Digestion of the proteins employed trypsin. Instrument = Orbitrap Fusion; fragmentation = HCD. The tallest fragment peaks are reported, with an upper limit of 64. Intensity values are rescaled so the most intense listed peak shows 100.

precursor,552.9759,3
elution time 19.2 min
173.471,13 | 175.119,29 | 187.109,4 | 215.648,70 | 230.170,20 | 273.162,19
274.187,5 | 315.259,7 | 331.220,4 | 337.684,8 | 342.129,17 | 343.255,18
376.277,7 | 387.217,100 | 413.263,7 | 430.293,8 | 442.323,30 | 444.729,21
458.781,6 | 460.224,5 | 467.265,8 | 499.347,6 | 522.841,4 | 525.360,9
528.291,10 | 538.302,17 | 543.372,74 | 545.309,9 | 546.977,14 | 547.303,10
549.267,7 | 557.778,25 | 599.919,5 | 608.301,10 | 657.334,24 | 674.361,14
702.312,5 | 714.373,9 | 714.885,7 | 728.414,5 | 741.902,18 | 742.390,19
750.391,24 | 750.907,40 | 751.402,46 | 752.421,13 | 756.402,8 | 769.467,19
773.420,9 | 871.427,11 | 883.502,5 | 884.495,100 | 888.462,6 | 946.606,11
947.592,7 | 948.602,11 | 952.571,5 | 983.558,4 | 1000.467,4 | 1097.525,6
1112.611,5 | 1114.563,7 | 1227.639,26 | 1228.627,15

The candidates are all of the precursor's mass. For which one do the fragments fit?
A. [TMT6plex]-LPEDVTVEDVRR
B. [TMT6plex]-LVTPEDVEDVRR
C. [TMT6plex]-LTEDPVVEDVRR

B

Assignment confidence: 0.99
Fragment ions: 175.12 y1 +R | 331.22 y2 +R | 430.29 y3 +V | 215.65 y3++ | 545.31 y4 +D | 273.16 y4++ | 674.36 y5 +E | 337.68 y5++ | 773.42 y6 +V | 387.22 y6++ | 888.46 y7 +D | 444.73 y7++ | 1114.56 y9 +PE | 557.78 y9++ | 608.30 y10++ +T | 343.26 b1 +[TMT6plex]-L | 442.32 b2 +V | 543.37 b3 +T | 769.47 b5 +PE | 884.50 b6 +D | 983.56 b7 +V | 1112.61 b8 +E | 1227.64 b9 +D | 741.90 b11++ +VR | 413.26 y3-NH3 | 528.29 y4-NH3 | 657.33 y5-NH3 | 756.40 y6-NH3 | 871.43 y7-NH3 | 1000.47 y8-NH3 | 1097.53 y9-NH3 | 549.27 y9-NH3++ | 525.36 b3-H2O | 315.26 a1 | 546.98 precursor-H2O+++ | 547.30 precursor-NH3+++ | 342.13 internal-PED | 230.17 intact tag